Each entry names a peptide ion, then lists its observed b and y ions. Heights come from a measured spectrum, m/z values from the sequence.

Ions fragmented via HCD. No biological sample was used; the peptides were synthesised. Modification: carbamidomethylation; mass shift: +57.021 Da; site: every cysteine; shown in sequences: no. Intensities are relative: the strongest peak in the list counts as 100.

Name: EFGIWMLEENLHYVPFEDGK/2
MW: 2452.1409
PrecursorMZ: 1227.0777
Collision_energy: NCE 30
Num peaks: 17
204.134 15 y2
277.118 5 b2
319.161 14 y3
334.140 22 b3
447.224 9 b4
448.204 9 y4
595.272 9 y5
633.303 5 b5
692.325 100 y6
764.344 13 b6
791.393 20 y7
954.457 12 y8
1003.969 5 y16++
1091.516 14 y9
1447.685 4 y12
1499.699 3 b12
1761.830 4 b14

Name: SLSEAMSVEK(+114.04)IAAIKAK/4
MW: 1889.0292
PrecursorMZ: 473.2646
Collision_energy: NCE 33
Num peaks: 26
147.113 35 y1
201.123 70 b2
201.139 7 y6+++
218.150 33 y2
265.687 5 y5++
288.155 7 b3
301.205 6 y6++
346.245 51 y3
459.329 30 y4
468.274 6 y12+++
478.816 14 y8++
488.235 8 b5
530.366 52 y5
543.338 32 y9++
558.303 17 b15+++
592.872 24 y10++
601.403 100 y6
636.388 78 y11++
701.908 35 y12++
714.487 59 y7
737.427 66 y13++
801.948 6 y14++
956.625 20 y8
1085.668 24 y9
1184.736 5 y10
1271.768 9 y11

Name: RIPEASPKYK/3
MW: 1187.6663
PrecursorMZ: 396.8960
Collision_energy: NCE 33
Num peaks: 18
147.113 9 y1
184.126 7 b3++
248.648 3 b4++
268.166 22 y4++
270.192 93 b2
310.176 39 y2
311.682 5 y5++
367.245 2 b3
438.271 12 y3
496.288 100 b4
521.788 2 b9++
535.324 52 y4
567.325 44 b5
622.356 14 y5
654.357 13 b6
693.393 10 y6
822.436 2 y7
879.505 2 b8

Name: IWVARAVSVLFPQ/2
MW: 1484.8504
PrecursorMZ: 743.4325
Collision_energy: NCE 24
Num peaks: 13
147.076 4 y1
244.129 100 y2
300.171 1 b2
391.198 15 y3
491.795 2 b9++
504.282 3 y4
548.337 3 b10++
621.872 2 b11++
796.483 5 b7
883.515 1 b8
982.583 9 b9
1095.667 17 b10
1242.736 66 b11

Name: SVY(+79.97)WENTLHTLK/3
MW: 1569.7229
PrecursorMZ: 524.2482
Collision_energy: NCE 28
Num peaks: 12
147.113 27 y1
187.108 38 b2
260.197 6 y2
361.245 21 y3
498.303 31 y4
571.304 17 y9++
611.388 20 y5
692.818 100 y10++
712.435 16 y6
742.353 6 y11++
826.478 22 y7
955.521 24 y8

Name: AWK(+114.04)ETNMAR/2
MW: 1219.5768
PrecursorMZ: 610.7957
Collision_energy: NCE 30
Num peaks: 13
175.119 8 y1
246.156 7 y2
258.124 25 b2
377.197 5 y3
482.237 56 y7++
491.239 12 y4
500.262 32 b3
575.277 33 y8++
592.287 40 y5
629.304 3 b4
721.330 100 y6
963.468 99 y7
975.435 2 b7

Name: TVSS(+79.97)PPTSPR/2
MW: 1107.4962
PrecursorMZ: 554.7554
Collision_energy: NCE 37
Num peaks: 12
175.119 17 y1
201.123 37 b2
272.172 12 y2
279.156 4 y5++
288.155 3 b3
327.682 20 y6++
359.204 6 y3
460.251 12 y4
557.304 100 y5
654.357 100 y6
821.355 2 y7
908.387 8 y8

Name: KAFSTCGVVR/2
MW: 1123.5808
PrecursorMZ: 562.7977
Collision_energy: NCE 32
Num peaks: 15
175.119 17 y1
200.139 11 b2
274.187 3 y2
347.208 5 b3
430.277 5 y4
434.240 2 b4
463.232 1 y8++
535.287 1 b5
590.308 14 y5
691.356 25 y6
778.388 56 y7
851.408 3 b8
925.456 100 y8
950.476 3 b9
996.493 91 y9

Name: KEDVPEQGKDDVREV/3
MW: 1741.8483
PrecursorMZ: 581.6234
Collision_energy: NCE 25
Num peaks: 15
258.145 7 b2
373.172 7 b3
459.238 7 y8++
472.240 20 b4
502.298 47 y4
523.267 27 y9++
563.772 7 b10++
617.325 7 y5
621.286 53 b11++
636.315 67 y11++
685.849 27 y12++
698.336 13 b6
732.352 20 y6
743.363 40 y13++
807.884 100 y14++

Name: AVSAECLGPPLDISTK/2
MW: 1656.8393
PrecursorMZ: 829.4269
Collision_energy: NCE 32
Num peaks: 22
147.113 5 y1
171.113 16 b2
248.160 5 y2
258.145 12 b3
329.182 5 b4
335.193 22 y3
435.750 3 y8++
448.277 15 y4
458.225 7 b5
563.304 13 y5
618.255 9 b6
676.388 2 y6
731.339 3 b7
773.440 12 y7
788.361 3 b8
870.493 90 y8
927.515 100 y9
1040.599 25 y10
1200.629 21 y11
1329.672 9 y12
1400.709 3 y13
1487.741 5 y14

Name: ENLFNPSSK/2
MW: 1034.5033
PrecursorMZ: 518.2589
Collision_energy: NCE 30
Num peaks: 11
147.113 13 y1
234.145 12 y2
244.093 34 b2
321.177 8 y3
357.177 7 b3
396.716 4 y7++
418.230 100 y4
532.273 73 y5
679.341 83 y6
792.425 36 y7
906.468 3 y8

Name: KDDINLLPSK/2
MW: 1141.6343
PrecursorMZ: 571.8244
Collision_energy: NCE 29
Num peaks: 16
147.113 14 y1
234.145 13 y2
244.129 7 b2
331.198 100 y3
359.156 7 b3
444.282 9 y4
472.240 4 b4
557.366 1 y5
586.283 5 b5
671.409 10 y6
699.367 16 b6
812.451 37 b7
899.520 10 y8
909.504 2 b8
996.536 5 b9
1014.547 26 y9

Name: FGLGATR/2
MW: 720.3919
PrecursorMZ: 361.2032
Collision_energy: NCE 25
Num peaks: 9
175.119 5 y1
205.097 34 b2
259.158 10 y5++
276.167 4 y2
318.181 3 b3
347.204 10 y3
404.225 100 y4
517.309 51 y5
574.331 87 y6

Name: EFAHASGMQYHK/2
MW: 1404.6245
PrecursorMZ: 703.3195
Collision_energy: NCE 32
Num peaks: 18
147.113 14 y1
277.118 29 b2
284.172 61 y2
447.235 14 y3
485.214 61 b4
529.745 57 y9++
556.251 43 b5
565.264 14 y10++
630.267 18 b11++
638.798 14 y11++
643.283 11 b6
763.356 18 y6
831.345 14 b8
850.388 100 y7
921.425 93 y8
959.404 25 b9
1058.484 36 y9
1122.467 14 b10